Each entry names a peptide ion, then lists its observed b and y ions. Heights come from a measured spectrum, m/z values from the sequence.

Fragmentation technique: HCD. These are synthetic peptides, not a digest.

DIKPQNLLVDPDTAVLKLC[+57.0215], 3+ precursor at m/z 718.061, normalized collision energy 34
[420.228, 100] y(3)
[533.312, 92] y(4)
[696.367, 76] b(6)
[179.048, 75] y(1)
[809.452, 65] b(7)
[632.380, 60] y(5)
[292.133, 59] y(2)
[508.776, 51] y(9)^2
[1016.544, 38] y(9)
[703.417, 37] y(6)
[1136.631, 34] b(10)
[405.229, 33] b(7)^2
[348.687, 32] b(6)^2
[804.465, 29] y(7)
[922.536, 29] b(8)
[229.118, 19] b(2)
[582.325, 18] b(5)
[919.492, 18] y(8)
[1021.604, 15] b(9)
[1131.571, 12] y(10)
[461.771, 5] b(8)^2
[1230.640, 5] y(11)
[316.694, 3] y(5)^2
[511.306, 1] b(9)^2
[568.819, 1] b(10)^2
[1348.711, 1] b(12)

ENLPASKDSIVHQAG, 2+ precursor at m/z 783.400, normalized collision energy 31
[244.093, 100] b(2)
[605.315, 91] y(12)^2
[1209.622, 72] y(12)
[710.365, 49] b(13)^2
[412.194, 41] y(4)
[745.884, 25] b(14)^2
[357.177, 20] b(3)
[646.336, 18] b(12)^2
[826.405, 16] y(8)
[275.135, 15] y(3)
[1041.532, 15] y(10)
[1291.664, 14] b(12)
[511.262, 13] y(5)
[661.857, 13] y(13)^2
[1154.605, 13] b(11)
[1112.569, 12] y(11)
[1055.537, 11] b(10)
[954.500, 10] y(9)

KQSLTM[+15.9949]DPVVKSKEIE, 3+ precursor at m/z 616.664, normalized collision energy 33
[514.803, 100] y(9)^2
[820.387, 74] b(7)
[832.477, 44] y(7)
[733.409, 40] y(6)
[148.060, 36] y(1)
[605.314, 32] y(5)
[261.145, 23] y(2)
[1028.599, 20] y(9)
[796.416, 17] y(14)^2
[558.325, 16] b(5)
[257.161, 12] b(2)
[410.697, 12] b(7)^2
[696.358, 11] y(12)^2
[1016.508, 11] b(9)
[416.742, 10] y(7)^2
[457.277, 10] b(4)
[459.223, 10] b(8)^2
[794.424, 10] b(14)^2
[518.282, 9] y(4)
[367.208, 7] y(6)^2
[931.546, 7] y(8)
[705.360, 6] b(6)
[729.903, 5] b(13)^2
[752.900, 5] y(13)^2
[860.445, 5] y(15)^2
[1115.577, 5] b(10)
[1143.626, 5] y(10)
[645.834, 4] y(11)^2
[390.187, 3] y(3)
[466.277, 3] y(8)^2
[665.855, 3] b(12)^2
[850.966, 3] b(15)^2
[917.440, 3] b(8)
[353.184, 2] b(6)^2

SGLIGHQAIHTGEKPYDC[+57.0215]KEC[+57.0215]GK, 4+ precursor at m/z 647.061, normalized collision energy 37
[258.145, 100] b(3)
[1156.476, 82] y(9)
[364.165, 50] y(3)
[781.333, 46] y(6)
[578.742, 40] y(9)^2
[854.875, 33] y(14)^2
[391.170, 31] y(6)^2
[493.208, 30] y(4)
[896.360, 30] y(7)
[764.405, 29] b(8)
[739.005, 27] y(19)^3
[877.489, 27] b(9)
[786.345, 23] y(13)^2
[946.935, 23] y(16)^2
[204.134, 21] y(2)
[776.700, 21] y(20)^3
[621.302, 20] y(5)
[642.789, 20] y(10)^2
[145.061, 16] b(2)
[147.113, 16] y(1)
[719.998, 16] y(18)^3
[1059.423, 16] y(8)
[570.252, 15] y(14)^3
[735.821, 15] y(12)^2
[1010.964, 13] y(17)^2
[693.368, 11] b(7)
[911.417, 10] y(15)^2
[651.333, 8] b(13)^2
[565.309, 6] b(6)
[1284.571, 6] y(10)
[507.778, 5] b(10)^2
[586.812, 5] b(12)^2
[833.402, 4] y(22)^3
[982.968, 4] b(18)^2
[1470.635, 4] y(12)
[1571.683, 4] y(13)
[428.250, 3] b(5)

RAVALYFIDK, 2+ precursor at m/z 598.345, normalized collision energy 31
[821.467, 100] b(7)
[674.398, 95] b(6)
[262.140, 81] y(2)
[1049.578, 59] b(9)
[934.551, 47] b(8)
[511.335, 42] b(5)
[147.113, 37] y(1)
[375.224, 22] y(3)
[522.292, 13] y(4)
[685.356, 9] y(5)
[398.251, 6] b(4)

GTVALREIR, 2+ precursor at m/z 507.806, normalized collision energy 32
[288.203, 100] y(2)
[727.410, 71] b(7)
[175.119, 69] y(1)
[159.076, 27] b(2)
[840.494, 26] b(8)
[598.367, 24] b(6)
[329.182, 9] b(4)
[417.246, 8] y(3)
[258.145, 7] b(3)
[757.468, 5] y(6)
[379.238, 4] y(6)^2
[420.751, 3] b(8)^2

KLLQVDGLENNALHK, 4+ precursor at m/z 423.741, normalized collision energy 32
[284.172, 100] y(2)
[825.421, 78] y(7)
[696.379, 70] y(6)
[355.270, 64] b(3)
[483.329, 60] b(4)
[147.113, 58] y(1)
[413.214, 39] y(7)^2
[397.256, 35] y(3)
[468.293, 33] y(4)
[498.267, 27] y(9)^2
[242.186, 26] b(2)
[555.781, 20] y(10)^2
[469.756, 18] y(8)^2
[348.693, 11] y(6)^2
[754.446, 6] b(7)
[995.527, 5] y(9)
[938.505, 3] y(8)
[1110.554, 3] y(10)

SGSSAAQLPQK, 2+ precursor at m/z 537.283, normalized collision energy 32
[372.224, 100] y(3)
[684.404, 43] y(6)
[755.441, 30] y(7)
[145.061, 22] b(2)
[485.308, 20] y(4)
[842.473, 19] y(8)
[613.367, 12] y(5)
[147.113, 11] y(1)
[232.093, 11] b(3)
[929.505, 6] y(9)
[275.171, 5] y(2)
[390.162, 3] b(5)
[461.199, 2] b(6)
[589.258, 2] b(7)
[702.342, 2] b(8)
[319.125, 1] b(4)
[342.706, 1] y(6)^2

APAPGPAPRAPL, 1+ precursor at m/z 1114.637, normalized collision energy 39
[394.208, 100] b(5)
[169.097, 89] b(2)
[815.452, 84] b(9)
[875.510, 70] y(9)
[553.346, 68] y(5)
[562.298, 61] b(7)
[229.155, 59] y(2)
[240.134, 48] b(3)
[300.192, 41] y(3)
[491.261, 41] b(6)
[721.436, 30] y(7)
[946.547, 23] y(10)
[337.187, 16] b(4)
[886.489, 16] b(10)
[983.542, 11] b(11)
[1043.600, 11] y(11)
[778.457, 9] y(8)
[456.293, 7] y(4)

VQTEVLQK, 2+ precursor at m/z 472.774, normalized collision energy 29
[717.414, 100] y(6)
[228.134, 36] b(2)
[388.255, 15] y(3)
[487.324, 13] y(4)
[275.171, 12] y(2)
[616.366, 11] y(5)
[845.473, 11] y(7)
[147.113, 8] y(1)
[329.182, 3] b(3)
[423.240, 3] y(7)^2
[458.225, 2] b(4)

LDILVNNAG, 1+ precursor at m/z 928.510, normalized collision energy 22
[853.478, 100] b(8)
[554.355, 97] b(5)
[455.286, 51] b(4)
[668.398, 41] b(6)
[782.441, 41] b(7)
[375.162, 36] y(4)
[474.231, 36] y(5)
[342.202, 28] b(3)
[587.315, 23] y(6)
[700.399, 9] y(7)
[261.119, 6] y(3)

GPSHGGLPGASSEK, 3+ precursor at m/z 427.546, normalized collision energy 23
[338.169, 100] y(7)^2
[606.299, 32] b(7)
[578.278, 18] y(6)
[675.331, 12] y(7)
[303.653, 6] b(7)^2
[352.180, 6] b(8)^2
[450.219, 5] y(4)
[521.257, 4] y(5)
[416.209, 3] b(10)^2
[380.690, 2] b(9)^2
[493.215, 2] b(6)
[147.113, 1] y(1)
[363.187, 1] y(3)
[563.778, 1] y(12)^2
[760.374, 1] b(9)

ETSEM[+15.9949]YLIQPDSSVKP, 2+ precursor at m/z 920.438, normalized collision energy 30
[729.378, 100] y(7)
[970.520, 47] y(9)
[857.436, 36] y(8)
[1083.604, 33] y(10)
[244.166, 29] y(2)
[1246.668, 22] y(11)
[517.298, 16] y(5)
[757.271, 14] b(6)
[870.355, 13] b(7)
[447.172, 11] b(4)
[983.439, 11] b(8)
[1111.498, 9] b(9)
[231.098, 7] b(2)
[594.208, 6] b(5)
[116.071, 5] y(1)

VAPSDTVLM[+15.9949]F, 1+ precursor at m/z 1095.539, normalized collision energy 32
[925.434, 100] y(8)
[571.272, 88] b(6)
[313.122, 77] y(2)
[426.206, 69] y(3)
[670.341, 67] b(7)
[783.425, 27] b(8)
[525.274, 25] y(4)
[470.225, 13] b(5)
[626.322, 12] y(5)
[930.460, 8] b(9)
[171.113, 4] b(2)